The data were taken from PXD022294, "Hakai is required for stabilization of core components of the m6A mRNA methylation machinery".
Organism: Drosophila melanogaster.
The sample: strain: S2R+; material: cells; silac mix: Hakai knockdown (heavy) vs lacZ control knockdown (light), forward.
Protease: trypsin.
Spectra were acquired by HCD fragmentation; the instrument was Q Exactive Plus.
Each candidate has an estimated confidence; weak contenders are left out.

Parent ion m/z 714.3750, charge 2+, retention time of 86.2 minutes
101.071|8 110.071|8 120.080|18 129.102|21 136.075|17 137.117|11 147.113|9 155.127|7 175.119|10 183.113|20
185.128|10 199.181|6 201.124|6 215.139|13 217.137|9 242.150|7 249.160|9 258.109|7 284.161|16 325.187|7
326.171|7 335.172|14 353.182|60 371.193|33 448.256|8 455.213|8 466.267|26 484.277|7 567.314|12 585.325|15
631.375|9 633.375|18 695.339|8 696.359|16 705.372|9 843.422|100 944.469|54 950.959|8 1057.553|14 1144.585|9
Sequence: [Delta:H(2)C(2)]-VGTSLTPEEEALR 90%
Mods: an acetaldehyde adduct on the N-terminus
Calculated monoisotopic mass: 1426.7304 Da
Precursor error: +3.6 ppm
Share of listed intensity explained: 63%
Bond coverage: 6 of 12
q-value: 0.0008
Neutral mass: 1426.735 Da
Peak identities: {"y7+": 843.422, "b4-H2O+": 353.182, "y8+": 944.469, "b4+": 371.193, "b5-H2O+": 466.267, "b2+": 183.113, "b3+": 284.161, "b6+": 585.325, "y9+": 1057.553, "internal LT": 215.139, "b6-H2O+": 567.314, "internal AL": 185.128, "y1+": 175.119, "y10+": 1144.585, "p-H2O++": 705.372, "b5+": 484.277, "internal SL": 201.124}